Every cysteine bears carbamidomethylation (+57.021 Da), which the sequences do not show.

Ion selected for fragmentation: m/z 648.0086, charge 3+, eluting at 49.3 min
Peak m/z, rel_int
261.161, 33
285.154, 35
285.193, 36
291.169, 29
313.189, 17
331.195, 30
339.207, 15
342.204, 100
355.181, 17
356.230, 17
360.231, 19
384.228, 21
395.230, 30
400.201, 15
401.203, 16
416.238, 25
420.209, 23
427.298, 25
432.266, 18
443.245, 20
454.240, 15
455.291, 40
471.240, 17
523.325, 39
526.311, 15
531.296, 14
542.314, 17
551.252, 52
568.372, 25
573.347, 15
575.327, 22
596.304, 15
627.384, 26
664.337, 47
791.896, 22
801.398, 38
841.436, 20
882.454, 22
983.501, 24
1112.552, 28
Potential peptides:
* IFVGGVAWETTEEKFTK: 99%
Modifications: none
Mass error: +8.0 ppm
Explained intensity: 25%
Cleavages seen: 8 of 16
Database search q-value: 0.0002
Protein's organism: Hordeum vulgare
Precursor neutral mass: 1941.004 Da
Peak identities:
y3 395.230
y4 523.325
y7 882.454
y8 983.501
y9 1112.552
y14++ 791.896
y15++ 841.436
b2 261.161
b3 360.231
b6 573.347
internal VGGV 313.189

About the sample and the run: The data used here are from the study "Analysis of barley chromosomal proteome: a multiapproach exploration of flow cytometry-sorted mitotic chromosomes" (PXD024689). Species sampled: Hordeum vulgare. Experimental condition: strain: Morex. Proteins were cut into peptides with trypsin. Run on maXis.